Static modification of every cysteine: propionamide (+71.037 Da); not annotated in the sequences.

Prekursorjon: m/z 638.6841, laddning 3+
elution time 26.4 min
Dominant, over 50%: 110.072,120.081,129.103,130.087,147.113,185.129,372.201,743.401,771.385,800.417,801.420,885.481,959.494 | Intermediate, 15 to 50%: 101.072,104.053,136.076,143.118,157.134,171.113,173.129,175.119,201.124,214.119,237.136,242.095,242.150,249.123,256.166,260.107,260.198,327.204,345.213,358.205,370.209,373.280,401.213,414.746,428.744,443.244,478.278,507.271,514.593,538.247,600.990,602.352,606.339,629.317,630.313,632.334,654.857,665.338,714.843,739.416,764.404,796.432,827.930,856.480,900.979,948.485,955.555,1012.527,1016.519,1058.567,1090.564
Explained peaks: y1 (147.11) | y2 (260.20) | y3 (373.28) | y6 (602.35) | y7 (739.42) | y8 (796.43) | y9 (959.49) | y10 (1058.57) | y12(2+) (654.86) | y17(2+) (900.98) | y17(3+) (600.99) | b2 (171.11) | b3 (242.15) | b4 (370.21) | b5 (507.27) | b6 (606.34) | b7 (743.40) | b7(2+) (372.20) | b8 (856.48) | b8(2+) (428.74) | b9 (955.56) | b9(2+) (478.28) | b15(2+) (771.39) | b16(2+) (827.93) | y1-H2O (129.10) | y1-NH3 (130.09) | y14-NH3(2+) (764.40) | a2 (143.12) | internal-HV (237.14) | immonium Q (101.07) | immonium H (110.07) | immonium Y (136.08)
Peptide matches: {"LGAQHVHLVYGHGGDLLK": "very high"}
Mods: none | Calculated monoisotopic mass: 1913.0272 Da | Precursor error: +1.7 ppm | Matched intensity: 56% | Measured neutral mass: 1913.030 Da | Order not fixed by the main ion series: G13-D15

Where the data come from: Digestion: trypsin. Which instrument? Q Exactive.